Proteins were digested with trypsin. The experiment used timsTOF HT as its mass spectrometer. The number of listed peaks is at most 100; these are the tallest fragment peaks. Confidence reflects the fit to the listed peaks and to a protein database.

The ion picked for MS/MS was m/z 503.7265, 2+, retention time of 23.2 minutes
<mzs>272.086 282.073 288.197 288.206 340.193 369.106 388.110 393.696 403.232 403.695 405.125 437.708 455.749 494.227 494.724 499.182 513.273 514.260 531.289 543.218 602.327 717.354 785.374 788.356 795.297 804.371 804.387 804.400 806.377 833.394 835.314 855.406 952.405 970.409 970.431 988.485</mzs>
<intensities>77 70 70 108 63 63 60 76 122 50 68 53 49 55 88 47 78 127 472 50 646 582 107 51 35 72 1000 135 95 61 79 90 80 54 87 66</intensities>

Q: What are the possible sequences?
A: DSSDAQDIR, 99%

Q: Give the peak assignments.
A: 272.086: b3-H2O, 288.206: y2, 393.696: y7-H2O^2, 403.232: y3, 405.125: b4, 494.724: precursor-H2O^2, 513.273: y4-H2O, 514.260: y4-NH3, 531.289: y4, 602.327: y5, 717.354: y6, 804.387: y7

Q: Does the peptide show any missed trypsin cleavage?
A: There are none.

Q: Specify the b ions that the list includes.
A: b4.